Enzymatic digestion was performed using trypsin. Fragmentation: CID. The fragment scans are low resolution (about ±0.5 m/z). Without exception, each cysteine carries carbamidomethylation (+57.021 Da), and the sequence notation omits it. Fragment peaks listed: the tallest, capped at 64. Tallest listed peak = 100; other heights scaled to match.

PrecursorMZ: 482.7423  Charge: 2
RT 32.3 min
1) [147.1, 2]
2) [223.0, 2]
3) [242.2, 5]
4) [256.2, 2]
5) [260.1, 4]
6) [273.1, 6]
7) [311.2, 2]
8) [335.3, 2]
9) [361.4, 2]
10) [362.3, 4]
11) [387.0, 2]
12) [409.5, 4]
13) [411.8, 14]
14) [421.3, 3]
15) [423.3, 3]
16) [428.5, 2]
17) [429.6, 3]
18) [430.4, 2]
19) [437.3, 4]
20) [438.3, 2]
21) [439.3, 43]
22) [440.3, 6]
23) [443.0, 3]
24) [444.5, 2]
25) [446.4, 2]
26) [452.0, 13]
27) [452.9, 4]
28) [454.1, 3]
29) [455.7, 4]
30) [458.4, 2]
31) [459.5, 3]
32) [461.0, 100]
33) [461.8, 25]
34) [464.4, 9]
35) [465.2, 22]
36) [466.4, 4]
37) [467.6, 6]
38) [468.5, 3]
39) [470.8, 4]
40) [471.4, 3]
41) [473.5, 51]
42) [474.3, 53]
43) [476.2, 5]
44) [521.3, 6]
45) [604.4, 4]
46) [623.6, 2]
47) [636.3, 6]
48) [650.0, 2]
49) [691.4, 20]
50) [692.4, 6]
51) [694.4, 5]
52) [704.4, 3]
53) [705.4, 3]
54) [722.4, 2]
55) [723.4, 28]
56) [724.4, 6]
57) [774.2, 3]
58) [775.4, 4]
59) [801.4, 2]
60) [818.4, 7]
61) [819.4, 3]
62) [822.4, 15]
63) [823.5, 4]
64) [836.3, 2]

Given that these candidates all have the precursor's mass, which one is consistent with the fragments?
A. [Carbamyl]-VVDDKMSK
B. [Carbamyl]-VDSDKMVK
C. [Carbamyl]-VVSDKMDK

C = [Carbamyl]-VVSDKMDK.

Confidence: fairly high, 85%
Fragment annotation: y_1 147.1; y_4 521.3; y_5 636.3; y_6 723.4; y_7 822.4; y_7++ 411.8; b_2 242.2; b_7 818.4; b_3-H2O 311.2; b_7-NH3 801.4; precursor-H2O++ 473.5; y_6 M+1 724.4; b_7 M+1 819.4; y_7 M+1 823.5